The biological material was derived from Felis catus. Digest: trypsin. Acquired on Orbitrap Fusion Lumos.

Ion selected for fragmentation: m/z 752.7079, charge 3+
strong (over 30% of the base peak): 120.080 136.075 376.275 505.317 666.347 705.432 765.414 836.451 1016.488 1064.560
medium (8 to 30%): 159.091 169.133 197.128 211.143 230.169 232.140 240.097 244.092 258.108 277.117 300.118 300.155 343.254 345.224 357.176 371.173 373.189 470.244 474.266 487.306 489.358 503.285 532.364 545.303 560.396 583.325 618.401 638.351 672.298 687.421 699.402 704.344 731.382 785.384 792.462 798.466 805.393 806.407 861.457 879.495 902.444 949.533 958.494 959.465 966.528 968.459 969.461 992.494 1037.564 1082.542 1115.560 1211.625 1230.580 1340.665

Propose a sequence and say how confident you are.
SDPLC[Carbamidomethyl]VLLQDVGGGNWAELGR (prob. 0.99)

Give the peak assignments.
- Imm-W, 159.091
- y2, 232.140
- b3, 300.118
- y3, 345.224
- y4, 474.266
- y5, 545.303
- b6, 672.298
- y6, 731.382
- b7, 785.384
- y8, 902.444
- y9, 959.465
- y10, 1016.488
- y11, 1115.560
- y12, 1230.580

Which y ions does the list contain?
y2, y3, y4, y5, y6, y8, y9, y10, y11 and y12.

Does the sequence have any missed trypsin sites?
Missed cleavages: none.

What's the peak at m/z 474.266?
m/z 474.266 is labelled y4, which refers to the last 4 residues (ELGR), charge 1+.

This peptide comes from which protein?
C2 domain-containing protein (CPNE1, A0ABI7ZVQ2), residues 107 to 127.